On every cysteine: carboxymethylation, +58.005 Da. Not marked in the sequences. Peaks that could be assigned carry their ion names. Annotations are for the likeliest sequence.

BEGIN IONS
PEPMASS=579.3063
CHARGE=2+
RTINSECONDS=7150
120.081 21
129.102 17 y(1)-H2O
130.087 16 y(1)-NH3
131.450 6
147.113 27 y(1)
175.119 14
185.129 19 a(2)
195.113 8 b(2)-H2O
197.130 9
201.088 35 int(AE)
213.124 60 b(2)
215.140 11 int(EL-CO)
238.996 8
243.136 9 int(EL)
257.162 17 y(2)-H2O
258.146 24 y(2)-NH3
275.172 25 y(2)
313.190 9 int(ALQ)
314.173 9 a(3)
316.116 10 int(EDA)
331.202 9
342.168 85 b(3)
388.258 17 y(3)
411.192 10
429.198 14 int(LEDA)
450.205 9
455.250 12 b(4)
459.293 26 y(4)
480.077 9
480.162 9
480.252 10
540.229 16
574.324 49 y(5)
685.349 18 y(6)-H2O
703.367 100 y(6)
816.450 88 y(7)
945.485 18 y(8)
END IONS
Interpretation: [Formyl]-LAELEDALQK (prob. 90%)
Elemental formula: C50H84N12O19 | Precursor error: +0.4 ppm | Measured neutral mass: 1156.598 Da

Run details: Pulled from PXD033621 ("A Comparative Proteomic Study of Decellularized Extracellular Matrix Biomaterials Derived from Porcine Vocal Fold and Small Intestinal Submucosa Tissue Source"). The sample under study is from Sus scrofa. Conditions of this sample: material: vocal fold; treatment: decellularized. Protease for the digest: trypsin. Measurements were performed with Orbitrap Fusion as the instrument.